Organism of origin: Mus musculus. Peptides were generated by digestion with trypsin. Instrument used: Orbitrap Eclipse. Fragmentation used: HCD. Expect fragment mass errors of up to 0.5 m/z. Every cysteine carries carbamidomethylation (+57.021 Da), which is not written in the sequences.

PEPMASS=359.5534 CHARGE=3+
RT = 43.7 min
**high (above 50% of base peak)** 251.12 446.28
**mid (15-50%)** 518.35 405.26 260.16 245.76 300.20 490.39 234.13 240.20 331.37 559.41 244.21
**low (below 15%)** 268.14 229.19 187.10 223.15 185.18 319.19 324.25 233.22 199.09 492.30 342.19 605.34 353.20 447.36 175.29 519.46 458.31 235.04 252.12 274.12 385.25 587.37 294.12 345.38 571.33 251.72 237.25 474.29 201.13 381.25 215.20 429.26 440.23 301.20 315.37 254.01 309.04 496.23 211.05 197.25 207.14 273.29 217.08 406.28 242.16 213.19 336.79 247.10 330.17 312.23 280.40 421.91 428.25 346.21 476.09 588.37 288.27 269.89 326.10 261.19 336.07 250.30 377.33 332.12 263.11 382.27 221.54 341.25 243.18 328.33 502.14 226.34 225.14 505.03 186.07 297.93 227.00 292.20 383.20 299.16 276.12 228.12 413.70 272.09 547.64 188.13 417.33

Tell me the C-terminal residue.
K (lysine).

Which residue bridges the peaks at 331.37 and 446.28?
Measured gap 114.91 versus residue mass 115.03: a match to aspartate (D).

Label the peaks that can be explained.
331.37 is y3; 446.28 is y4; 559.41 is y5; 251.12 is b2; 405.26 is b4; 518.35 is b5; 223.15 is a2; 406.28 is b4 M+1; 447.36 is y4 M+1; 519.46 is b5 M+1

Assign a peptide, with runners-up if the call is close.
1. LHPGIIDAIK, confident, 99%

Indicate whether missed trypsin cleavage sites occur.
None were missed.

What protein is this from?
Torsin-1B (Tor1b, Q9ER41), residues 182 to 191.

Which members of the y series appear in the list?
y3, y4 and y5.